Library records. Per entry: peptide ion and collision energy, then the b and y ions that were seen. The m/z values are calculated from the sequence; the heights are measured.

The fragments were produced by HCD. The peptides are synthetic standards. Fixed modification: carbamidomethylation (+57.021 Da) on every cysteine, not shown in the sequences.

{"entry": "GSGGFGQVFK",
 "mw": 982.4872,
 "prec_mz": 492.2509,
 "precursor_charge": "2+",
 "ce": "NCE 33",
 "masses": [145.061,147.113,202.082,259.104,294.181,363.203,391.713,393.250,406.172,521.308,578.330,725.398,782.420,839.441],
 "heights": [360,330,60,100,549,140,10,240,20,80,999,350,340,729],
 "label": ["b2","y1","b3","b4","y2","y6++","y7++","y3","b5","y4","y5","y6","y7","y8"]}

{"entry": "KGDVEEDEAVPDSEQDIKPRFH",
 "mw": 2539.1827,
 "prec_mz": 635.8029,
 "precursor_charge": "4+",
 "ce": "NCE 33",
 "masses": [156.077,301.151,303.145,342.701,399.243,400.219,451.691,459.246,487.209,490.244,520.785,529.262,556.299,585.307,628.823,658.304,684.394,686.336,734.863,773.331,784.397,797.478,902.374,912.505,973.411,1040.564,1072.479],
 "heights": [80,20,20,10,50,30,30,20,10,310,30,40,370,20,200,50,140,170,999,110,30,80,210,60,410,40,60],
 "label": ["y1","b3","y2","y5++","y6++","b4","b8++","y3","b9++","y12+++","y8++","b5","y4","y9++","y10++","b6","y5","y11++","y12++","b7","y13++","y6","b8","y7","b9","y8","b10"]}

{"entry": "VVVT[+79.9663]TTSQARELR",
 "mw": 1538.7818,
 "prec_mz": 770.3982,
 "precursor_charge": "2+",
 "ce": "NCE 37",
 "masses": [175.119,199.144,288.203,298.213,417.246,430.241,480.765,531.289,960.522,1061.570],
 "heights": [639,799,999,60,80,110,90,649,140,80],
 "label": ["y1","b2","y2","b3","y3","y7++","y8++","y9++","y8","y9"]}

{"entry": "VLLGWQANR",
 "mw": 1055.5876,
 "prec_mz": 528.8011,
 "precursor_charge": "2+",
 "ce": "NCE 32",
 "masses": [175.119,213.160,289.162,326.244,337.672,360.199,383.265,422.725,479.267,488.258,674.337,731.358,844.442,957.526],
 "heights": [50,599,30,20,70,140,20,70,10,250,220,999,939,90],
 "label": ["y1","b2","y2","b3","y5++","y3","b4","y7++","y8++","y4","y5","y6","y7","y8"]}

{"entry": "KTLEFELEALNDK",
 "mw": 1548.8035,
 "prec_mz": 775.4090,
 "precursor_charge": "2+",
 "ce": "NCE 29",
 "masses": [147.113,230.150,262.140,343.234,376.183,472.277,489.267,560.304,619.345,689.346,748.388,802.430,861.472,931.473,990.514,1061.551,1078.542,1174.635,1207.584,1288.678,1320.668,1403.705,1421.716],
 "heights": [358,239,418,75,537,224,328,596,194,373,194,477,239,566,298,418,999,343,716,60,969,283,925],
 "label": ["y1","b2","y2","b3","y3","b4","y4","y5","b5","y6","b6","y7","b7","y8","b8","b9","y9","b10","y10","b11","y11","b12","y12"]}

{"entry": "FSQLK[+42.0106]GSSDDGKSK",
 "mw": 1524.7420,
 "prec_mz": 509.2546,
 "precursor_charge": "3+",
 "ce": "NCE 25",
 "masses": [147.113,210.134,234.145,235.108,267.648,323.682,325.161,352.192,363.166,368.677,395.708,412.193,419.261,440.704,476.250,525.757,534.288,582.299,646.328,649.315,689.844,703.377,736.347,790.409,823.379,880.401,1050.506,1163.590],
 "heights": [20,20,50,300,50,60,30,30,120,90,20,70,60,320,110,490,100,539,779,120,999,40,120,10,50,180,40,10],
 "label": ["y1","y4++","y2","b2","y5++","b5++","y6++","b6++","b3","y7++","b7++","y8++","y4","y9++","b4","y10++","y5","y11++","y12++","y6","y13++","b6","y7","b7","y8","y9","y10","y11"]}

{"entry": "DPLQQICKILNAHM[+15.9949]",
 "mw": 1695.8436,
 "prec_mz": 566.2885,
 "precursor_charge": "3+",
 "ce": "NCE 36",
 "masses": [166.053,213.087,303.112,326.171,374.149,421.731,454.230,488.192,501.747,558.289,582.288,601.276,605.337,622.318,686.347,714.360,742.889,842.455,855.403,983.498,1002.486,1115.570],
 "heights": [913,999,604,542,271,185,321,530,382,259,284,863,123,518,641,469,728,148,148,74,160,123],
 "label": ["y1","b2","y2","b3","y3","y7++","b4","y4","y8++","y9++","b5","y5","b10++","y10++","y11++","y6","y12++","y7","b7","b8","y8","y9"]}